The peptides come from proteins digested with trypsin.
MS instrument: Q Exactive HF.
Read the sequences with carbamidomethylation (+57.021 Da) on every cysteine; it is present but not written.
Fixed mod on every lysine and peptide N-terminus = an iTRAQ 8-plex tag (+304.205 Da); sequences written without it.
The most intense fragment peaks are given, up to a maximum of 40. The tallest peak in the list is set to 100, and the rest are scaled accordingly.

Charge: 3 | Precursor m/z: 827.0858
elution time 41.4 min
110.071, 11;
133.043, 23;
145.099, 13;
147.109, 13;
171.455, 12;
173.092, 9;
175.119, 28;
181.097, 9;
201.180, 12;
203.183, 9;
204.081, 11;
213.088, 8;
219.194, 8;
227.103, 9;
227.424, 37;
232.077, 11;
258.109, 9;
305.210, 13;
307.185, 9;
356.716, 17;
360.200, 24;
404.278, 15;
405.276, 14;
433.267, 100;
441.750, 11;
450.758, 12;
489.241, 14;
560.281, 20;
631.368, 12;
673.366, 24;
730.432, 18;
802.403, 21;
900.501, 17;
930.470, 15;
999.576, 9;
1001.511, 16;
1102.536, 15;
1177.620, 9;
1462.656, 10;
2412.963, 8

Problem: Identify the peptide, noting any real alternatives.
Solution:
  QPTVTSVCAETAQELAEGQR, probability 99%

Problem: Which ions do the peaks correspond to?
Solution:
175.119,y1
360.200,y3
489.241,y4
560.281,y5
673.366,y6
802.403,y7
930.470,y8
1001.511,y9
1102.536,y10
1462.656,y13
433.267,b1
631.368,b3
730.432,b4
1177.620,b8
900.501,b6-H2O
999.576,b7-H2O
405.276,a1
173.092,int TA
204.081,int CA-CO
232.077,int CA
258.109,int QE
133.043,immonium C(cam)

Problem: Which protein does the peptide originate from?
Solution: PDZ and LIM domain 5 (PDLIM5, A0A452DY60), residues 206 to 225.